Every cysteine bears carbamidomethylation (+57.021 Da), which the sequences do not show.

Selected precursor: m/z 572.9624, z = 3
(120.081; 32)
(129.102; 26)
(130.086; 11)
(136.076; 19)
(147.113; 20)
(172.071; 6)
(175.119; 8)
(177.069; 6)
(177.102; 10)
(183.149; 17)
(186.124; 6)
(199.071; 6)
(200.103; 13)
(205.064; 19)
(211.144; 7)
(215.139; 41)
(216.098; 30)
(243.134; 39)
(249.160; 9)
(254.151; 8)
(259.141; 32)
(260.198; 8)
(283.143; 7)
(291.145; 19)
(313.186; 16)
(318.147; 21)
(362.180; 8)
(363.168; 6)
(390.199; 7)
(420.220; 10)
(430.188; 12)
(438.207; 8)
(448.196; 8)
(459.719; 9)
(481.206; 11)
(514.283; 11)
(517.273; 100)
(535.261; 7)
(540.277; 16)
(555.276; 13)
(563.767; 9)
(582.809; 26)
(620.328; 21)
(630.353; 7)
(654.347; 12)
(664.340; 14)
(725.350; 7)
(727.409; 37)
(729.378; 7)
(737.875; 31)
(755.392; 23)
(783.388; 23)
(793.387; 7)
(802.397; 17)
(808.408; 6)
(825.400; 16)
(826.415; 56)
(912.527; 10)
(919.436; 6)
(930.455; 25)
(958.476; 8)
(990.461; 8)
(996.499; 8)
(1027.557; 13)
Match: IEFYHN(+0.98)GKPLPASSR
Match confidence: almost certain, 99%
Molecular formula: C78H117N21O23 | Calculated monoisotopic mass: 1715.8631 Da | Mass error: +1.3 ppm | Explained intensity: 49% | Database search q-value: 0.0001 | Taxon: Psylliodes chrysocephalus | Precursor neutral mass: 1715.865 Da | Stretches of unproven order: G7-K8, A12-S14
Assigned peaks: [(120.081, "immonium F"), (136.076, "immonium Y"), (175.119, "y1"), (183.149, "int. PL-CO"), (186.124, "int. GK"), (211.144, "int. PL"), (215.139, "a2"), (243.134, "b2"), (259.141, "y5++"), (390.199, "b3"), (420.220, "y4"), (438.207, "int. HN(+0.98)GK"), (448.196, "int. FYH"), (514.283, "y10++"), (517.273, "y5"), (582.809, "y11++"), (630.353, "y6"), (664.340, "y12++"), (727.409, "y7"), (737.875, "y13++"), (793.387, "y14-H2O++"), (802.397, "y14++"), (912.527, "y9"), (990.461, "b8"), (1027.557, "y10")]

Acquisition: Biological source: Psylliodes chrysocephalus. Conditions of this sample: material: whole body, adult females (pool of 4). Cleaved with trypsin. Measured on Q Exactive (HCD).